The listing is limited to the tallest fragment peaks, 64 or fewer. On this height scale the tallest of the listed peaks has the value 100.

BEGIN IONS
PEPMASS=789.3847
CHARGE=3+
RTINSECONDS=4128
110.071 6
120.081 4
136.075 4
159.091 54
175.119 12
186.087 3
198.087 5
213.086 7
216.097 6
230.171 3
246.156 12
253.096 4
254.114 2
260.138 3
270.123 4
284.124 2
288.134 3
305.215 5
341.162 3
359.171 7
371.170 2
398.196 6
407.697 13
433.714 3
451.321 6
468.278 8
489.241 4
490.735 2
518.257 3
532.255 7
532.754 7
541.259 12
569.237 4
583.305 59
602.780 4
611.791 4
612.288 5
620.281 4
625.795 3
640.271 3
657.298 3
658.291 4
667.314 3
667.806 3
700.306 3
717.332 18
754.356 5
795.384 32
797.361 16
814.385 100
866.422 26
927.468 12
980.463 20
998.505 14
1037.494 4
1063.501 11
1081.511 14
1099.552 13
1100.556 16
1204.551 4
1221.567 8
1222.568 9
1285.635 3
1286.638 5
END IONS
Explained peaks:
mz,ion
814.385,y7
583.305,b2
159.091,imm(W)
795.384,b4
866.422,b5
980.463,b6
717.332,y6
797.361,y7-NH3
1100.556,y10 isotope
998.505,y9
1081.511,b7
407.697,y7 2+
1099.552,y10
927.468,y8
246.156,y2
175.119,y1
1063.501,b7-H2O
468.278,b1
213.086,internal DP
359.171,y6 2+
216.097,internal NT
1286.638,y11 isotope
198.087,internal NT-H2O
305.215,cleaved tag
270.123,internal TW-H2O
620.281,y5
569.237,internal PPMNE
489.241,y4
136.075,imm(Y)
186.087,internal AN
1285.635,y11
288.134,internal TW
700.306,y6-NH3
640.271,internal PPMNEA
260.138,internal TW-CO
284.124,internal PDA
Leading candidate: [TMTpro]-YDPDANTWTALPPMNEAR
Confidence: 0.99
Modifications: a TMTpro tag on the N-terminus | Chemical formula: C98[13C]7H157N25[15N]2O33S | Monoisotopic mass: 2365.1333 Da | Share of listed intensity explained: 80% | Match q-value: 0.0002 | From protein: Gigaxonin (GAN, Q9H2C0) | Neutral mass: 2365.132 Da | Residues whose order the peaks leave open: P3-D4, N15-E16

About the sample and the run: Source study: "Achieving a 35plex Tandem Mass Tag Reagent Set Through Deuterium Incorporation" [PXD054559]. The material is from Homo sapiens. Enzyme: trypsin. Ion dissociation was performed by HCD.